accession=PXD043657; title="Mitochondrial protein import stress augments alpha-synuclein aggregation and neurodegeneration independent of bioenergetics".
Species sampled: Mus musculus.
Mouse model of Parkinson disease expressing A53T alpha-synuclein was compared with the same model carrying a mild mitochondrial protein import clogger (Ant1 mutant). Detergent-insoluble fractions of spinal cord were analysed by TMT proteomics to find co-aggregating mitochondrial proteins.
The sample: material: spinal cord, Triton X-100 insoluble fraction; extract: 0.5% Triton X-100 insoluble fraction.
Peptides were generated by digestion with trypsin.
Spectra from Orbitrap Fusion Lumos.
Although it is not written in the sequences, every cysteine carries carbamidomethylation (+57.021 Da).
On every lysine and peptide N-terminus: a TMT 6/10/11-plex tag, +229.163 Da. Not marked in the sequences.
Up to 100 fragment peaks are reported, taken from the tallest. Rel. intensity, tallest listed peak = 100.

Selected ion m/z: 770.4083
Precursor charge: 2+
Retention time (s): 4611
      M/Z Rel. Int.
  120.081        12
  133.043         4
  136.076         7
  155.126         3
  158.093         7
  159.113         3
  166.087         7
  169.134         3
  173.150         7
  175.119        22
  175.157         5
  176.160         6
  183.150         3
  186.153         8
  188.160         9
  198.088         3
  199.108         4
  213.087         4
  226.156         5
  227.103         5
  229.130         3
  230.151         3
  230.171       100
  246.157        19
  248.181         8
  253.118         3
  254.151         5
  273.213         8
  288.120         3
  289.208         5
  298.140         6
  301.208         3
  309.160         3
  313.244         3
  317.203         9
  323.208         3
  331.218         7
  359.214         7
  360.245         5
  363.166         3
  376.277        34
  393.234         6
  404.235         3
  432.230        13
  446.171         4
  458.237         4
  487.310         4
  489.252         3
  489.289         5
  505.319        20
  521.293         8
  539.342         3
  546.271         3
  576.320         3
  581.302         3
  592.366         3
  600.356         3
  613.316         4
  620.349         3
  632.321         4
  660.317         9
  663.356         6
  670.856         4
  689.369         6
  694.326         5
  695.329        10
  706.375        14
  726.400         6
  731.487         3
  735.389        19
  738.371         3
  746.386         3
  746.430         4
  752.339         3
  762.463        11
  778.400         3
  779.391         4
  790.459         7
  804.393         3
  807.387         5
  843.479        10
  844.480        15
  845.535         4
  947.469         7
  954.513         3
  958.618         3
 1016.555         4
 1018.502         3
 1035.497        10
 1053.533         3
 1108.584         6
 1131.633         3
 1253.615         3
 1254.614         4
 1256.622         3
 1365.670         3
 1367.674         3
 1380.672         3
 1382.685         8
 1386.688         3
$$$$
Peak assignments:
376.277 → y1 +K
505.319 → y2 +E
620.349 → y3 +D
1108.584 → y8
317.203 → b1 +S
432.230 → b2 +D
489.252 → b3 +G
546.271 → b4 +G
660.317 → b5 +N
807.387 → b6 +F
1035.497 → b8 +LD
487.310 → y2-18
289.208 → a1
404.235 → a2
632.321 → a5
779.391 → a6
120.081 → Imm-F
230.171 → whole tag
Matches:
* SDGGNFLDEK (confidence 99%)
PTMs: only the fixed ones
Molecular formula: C61[13C]8H108N14[15N]2O23
Calculated monoisotopic mass: 1538.7982 Da
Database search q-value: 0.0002
Taxon: Mus musculus
Precursor neutral mass: 1538.802 Da
Residues whose order the peaks leave open: none